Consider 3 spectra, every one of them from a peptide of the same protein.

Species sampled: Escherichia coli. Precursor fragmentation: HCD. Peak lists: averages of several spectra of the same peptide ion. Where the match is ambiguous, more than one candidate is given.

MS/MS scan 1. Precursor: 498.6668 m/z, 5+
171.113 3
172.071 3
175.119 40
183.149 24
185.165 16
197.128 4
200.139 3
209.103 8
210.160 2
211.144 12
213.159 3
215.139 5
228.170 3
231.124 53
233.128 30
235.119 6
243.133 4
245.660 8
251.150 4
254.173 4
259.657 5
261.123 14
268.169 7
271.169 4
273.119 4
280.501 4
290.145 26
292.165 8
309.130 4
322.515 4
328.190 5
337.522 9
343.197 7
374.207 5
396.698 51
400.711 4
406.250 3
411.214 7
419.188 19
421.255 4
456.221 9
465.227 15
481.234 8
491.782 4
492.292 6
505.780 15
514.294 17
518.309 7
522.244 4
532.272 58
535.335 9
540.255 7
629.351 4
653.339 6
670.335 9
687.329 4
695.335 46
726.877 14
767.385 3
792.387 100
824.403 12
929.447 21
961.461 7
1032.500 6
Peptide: KVIGHLAHGNLEYKHPYLEDR (confidence 0.99)
Peaks accounted for: 175.12 y1 +R; 290.15 y2 +D; 419.19 y3 +E; 532.27 y4 +L; 695.34 y5 +Y; 792.39 y6 +P; 396.70 y6^2+; 929.45 y7 +H; 465.23 y7^2+; 228.17 b2 +KV; 535.34 b5 +IGH; 268.17 b5^2+; 514.29 b10^2+; 343.20 b10^3+; 273.12 y2-NH3; 456.22 y7-H2O^2+; 210.16 b2-H2O; 211.14 b2-NH3; 518.31 b5-NH3; 259.66 b5-NH3^2+; 505.78 b10-NH3^2+; 171.11 int(IG); 172.07 int(GN); 185.17 int(VI-CO); 209.10 int(AH); 213.16 int(VI); 215.14 int(LE-CO); 233.13 int(PY-CO); 235.12 int(HP); 243.13 int(LE); 251.15 int(HL); 261.12 int(PY); 292.17 int(YK); 309.13 int(HGN); 374.21 int(PYL); 421.26 int(IGHL)

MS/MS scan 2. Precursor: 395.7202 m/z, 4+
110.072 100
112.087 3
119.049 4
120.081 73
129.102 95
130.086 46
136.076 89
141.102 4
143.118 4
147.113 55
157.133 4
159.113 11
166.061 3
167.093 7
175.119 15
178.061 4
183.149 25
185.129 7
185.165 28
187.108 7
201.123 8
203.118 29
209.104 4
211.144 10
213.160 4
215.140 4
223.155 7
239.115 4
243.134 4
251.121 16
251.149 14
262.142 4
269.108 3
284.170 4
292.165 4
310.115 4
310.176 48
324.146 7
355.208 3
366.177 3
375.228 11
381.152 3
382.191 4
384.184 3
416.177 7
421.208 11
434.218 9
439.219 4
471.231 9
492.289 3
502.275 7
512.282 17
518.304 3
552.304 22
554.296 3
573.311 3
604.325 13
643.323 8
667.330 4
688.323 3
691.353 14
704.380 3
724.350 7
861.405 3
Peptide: KVIGHLAHGN[Deamidated]LEYK (confidence 0.99)
Peaks accounted for: 147.11 y1 +K; 310.18 y2 +Y; 439.22 y3 +E; 552.30 y4 +L; 667.33 y5 +N[Deamidated]; 724.35 y6 +G; 861.41 y7 +H; 129.10 y1-H2O; 130.09 y1-NH3; 292.17 y2-H2O; 421.21 y3-H2O; 211.14 b2-NH3; 518.30 b5-NH3; 157.13 int(LA-CO); 185.13 int(LA); 185.17 int(VI-CO); 209.10 int(AH); 213.16 int(VI); 215.14 int(LE-CO); 223.16 int(HL-CO); 243.13 int(LE); 251.15 int(HL); 310.12 int(HGN[Deamidated]); 381.15 int(AHGN[Deamidated]); 110.07 H immonium; 136.08 Y immonium

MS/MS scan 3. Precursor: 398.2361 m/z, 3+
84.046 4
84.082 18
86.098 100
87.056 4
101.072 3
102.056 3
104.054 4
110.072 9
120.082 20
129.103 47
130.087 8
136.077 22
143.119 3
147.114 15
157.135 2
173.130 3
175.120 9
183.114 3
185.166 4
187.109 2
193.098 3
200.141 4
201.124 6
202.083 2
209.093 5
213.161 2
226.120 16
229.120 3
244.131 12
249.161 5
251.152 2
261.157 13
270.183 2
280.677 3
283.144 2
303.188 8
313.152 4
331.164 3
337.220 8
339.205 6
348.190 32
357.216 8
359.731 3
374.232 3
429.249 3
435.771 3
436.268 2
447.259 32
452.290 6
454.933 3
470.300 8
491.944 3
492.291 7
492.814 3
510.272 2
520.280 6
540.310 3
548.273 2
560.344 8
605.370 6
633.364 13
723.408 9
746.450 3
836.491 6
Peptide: LDKLYIVSNK (confidence 0.99)
Peaks accounted for: 147.11 y1 +K; 261.16 y2 +N; 348.19 y3 +S; 447.26 y4 +V; 560.34 y5 +I; 280.68 y5^2+; 723.41 y6 +Y; 836.49 y7 +L; 540.31 y9^2+ +DK; 229.12 b2 +LD; 357.22 b3 +K; 470.30 b4 +L; 633.36 b5 +Y; 746.45 b6 +I; 129.10 y1-H2O; 130.09 y1-NH3; 244.13 y2-NH3; 331.16 y3-NH3; 429.25 y4-H2O; 339.21 b3-H2O; 452.29 b4-H2O; 201.12 a2; 605.37 a5; 185.17 int(IV-CO); 187.11 int(VS); 202.08 int(SN); 213.16 int(IV); 520.28 int(DKLY); 84.08 K-NH3 immonium; 86.10 L/I immonium; 87.06 N immonium; 136.08 Y immonium

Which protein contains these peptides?
ATP synthase gamma chain (atpG, P0ABA6).

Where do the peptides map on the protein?
KVIGHLAHGNLEYK (51-64), KVIGHLAHGNLEYKHPYLEDR (51-71), LDKLYIVSNK (165-174).

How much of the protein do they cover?
31 of 287 amino acid residues (11%).